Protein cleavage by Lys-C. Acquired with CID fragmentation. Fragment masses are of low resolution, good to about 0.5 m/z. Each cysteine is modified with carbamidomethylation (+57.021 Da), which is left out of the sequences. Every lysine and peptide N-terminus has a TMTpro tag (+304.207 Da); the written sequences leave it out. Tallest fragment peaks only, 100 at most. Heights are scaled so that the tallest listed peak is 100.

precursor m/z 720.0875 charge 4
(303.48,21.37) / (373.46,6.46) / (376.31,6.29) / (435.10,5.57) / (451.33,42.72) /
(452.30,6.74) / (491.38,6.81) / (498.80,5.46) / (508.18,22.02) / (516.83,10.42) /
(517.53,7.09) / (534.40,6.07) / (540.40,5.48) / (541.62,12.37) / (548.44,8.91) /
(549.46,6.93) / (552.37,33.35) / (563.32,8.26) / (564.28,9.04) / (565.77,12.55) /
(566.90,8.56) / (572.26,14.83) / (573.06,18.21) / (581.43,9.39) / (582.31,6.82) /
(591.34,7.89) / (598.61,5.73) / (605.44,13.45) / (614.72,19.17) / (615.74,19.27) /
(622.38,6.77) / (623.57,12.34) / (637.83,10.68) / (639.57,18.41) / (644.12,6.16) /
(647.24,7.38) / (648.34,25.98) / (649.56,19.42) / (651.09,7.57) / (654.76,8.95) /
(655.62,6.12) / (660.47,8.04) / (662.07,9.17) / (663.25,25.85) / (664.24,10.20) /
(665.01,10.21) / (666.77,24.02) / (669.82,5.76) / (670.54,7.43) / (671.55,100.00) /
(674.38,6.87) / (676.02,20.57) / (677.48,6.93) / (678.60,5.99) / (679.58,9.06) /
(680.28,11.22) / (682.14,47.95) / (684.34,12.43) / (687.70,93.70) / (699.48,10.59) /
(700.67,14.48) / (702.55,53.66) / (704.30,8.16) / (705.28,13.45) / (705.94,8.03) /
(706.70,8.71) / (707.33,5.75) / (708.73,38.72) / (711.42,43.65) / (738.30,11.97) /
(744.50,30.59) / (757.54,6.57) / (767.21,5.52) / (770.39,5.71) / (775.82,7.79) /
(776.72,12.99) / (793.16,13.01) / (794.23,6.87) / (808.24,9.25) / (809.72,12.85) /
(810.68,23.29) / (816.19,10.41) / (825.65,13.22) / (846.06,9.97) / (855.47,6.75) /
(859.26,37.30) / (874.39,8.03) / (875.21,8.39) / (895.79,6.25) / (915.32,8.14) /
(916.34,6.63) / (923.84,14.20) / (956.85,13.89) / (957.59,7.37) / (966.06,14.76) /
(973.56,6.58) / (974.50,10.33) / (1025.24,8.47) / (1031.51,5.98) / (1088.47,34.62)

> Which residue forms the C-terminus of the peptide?
Lysine, symbol K.

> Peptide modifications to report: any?
Yes, the peptide bears phosphorylation on S19.

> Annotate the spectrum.
y1 (451.33) | y2 (508.18) | y3 (605.44) | y12++ (859.26) | y15++ (1031.51) | b1 (376.31) | b4 (591.34) | b5 (648.34) | b12++ (711.42) | b13++ (775.82) | b14++ (825.65) | y4-H3PO4 (674.38) | b12-H2O++ (702.55) | b19-H3PO4++ (1088.47) | y1 isotope (452.30)

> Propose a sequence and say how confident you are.
AAGSGPADTEMEEVFDHGS(+79.97)PGK, secure, 99%